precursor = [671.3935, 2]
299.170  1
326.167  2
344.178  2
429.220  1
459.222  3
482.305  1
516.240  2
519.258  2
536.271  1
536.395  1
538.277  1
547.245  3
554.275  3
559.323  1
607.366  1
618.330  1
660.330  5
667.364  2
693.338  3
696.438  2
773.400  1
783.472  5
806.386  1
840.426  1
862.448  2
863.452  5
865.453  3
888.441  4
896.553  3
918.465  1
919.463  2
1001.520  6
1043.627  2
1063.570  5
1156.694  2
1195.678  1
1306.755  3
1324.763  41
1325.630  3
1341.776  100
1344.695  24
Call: QGLFLSK(hib)VVHK
ID confidence: weak
Neutral mass: 1340.772 Da
Explained peaks: 1341.776 precursor | 783.472 y6 | 896.553 y7 | 1043.627 y8 | 696.438 y5 | 1156.694 y9 | 559.323 b5 | 482.305 y4 | 1195.678 b10 | 607.366 y10 2+ | 299.170 b3

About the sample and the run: Derived from Mus musculus. Sample details: material: kidney. Digest: trypsin. Mass spectrometer used: timsTOF Pro. Fragment peaks have been charge-reduced to 1+ wherever their charge could be determined.